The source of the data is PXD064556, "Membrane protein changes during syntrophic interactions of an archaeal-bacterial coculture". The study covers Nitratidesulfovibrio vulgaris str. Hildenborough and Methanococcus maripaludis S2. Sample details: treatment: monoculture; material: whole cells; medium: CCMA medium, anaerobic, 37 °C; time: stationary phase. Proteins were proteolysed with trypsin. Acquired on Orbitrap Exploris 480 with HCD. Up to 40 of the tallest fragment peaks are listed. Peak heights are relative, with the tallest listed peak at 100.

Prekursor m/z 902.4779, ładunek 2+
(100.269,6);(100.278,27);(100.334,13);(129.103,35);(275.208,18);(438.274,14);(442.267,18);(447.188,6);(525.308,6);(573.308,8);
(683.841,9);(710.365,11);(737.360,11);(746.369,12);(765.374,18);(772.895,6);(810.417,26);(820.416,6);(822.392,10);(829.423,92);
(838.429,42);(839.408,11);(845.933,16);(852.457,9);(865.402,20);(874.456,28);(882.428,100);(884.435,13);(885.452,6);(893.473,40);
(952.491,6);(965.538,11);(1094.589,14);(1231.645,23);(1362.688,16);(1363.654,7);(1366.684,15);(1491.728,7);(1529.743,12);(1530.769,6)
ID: IAKEMHEIREEYKK (confidence 99%)
Modified residues: none; Elemental formula: C79H130N22O24S; Intensity explained: 62%; Backbone bonds with an ion: 11 of 13; From protein: Ornithine cyclodeaminase (MMP1218, Q6LXX7); Protein positions: 189-202; Protein's organism: Methanococcus maripaludis; Observed mass: 1802.941 Da; Residues whose order the peaks leave open: R9-E11
Fragment annotation:
  129.103 y1-18
  275.208 y2
  438.274 y3
  442.267 b4
  573.308 b5
  683.841 b11^2
  710.365 b6
  737.360 y11-18^2
  746.369 y11^2
  765.374 b12^2
  810.417 y12^2
  820.416 b13-18^2
  822.392 b7-17
  829.423 b13^2
  839.408 b7
  845.933 y13^2
  852.457 y6
  893.473 precursor-18^2
  952.491 b8
  965.538 y7
  1094.589 y8
  1231.645 y9
  1362.688 y10
  1366.684 b11
  1491.728 y11
  1529.743 b12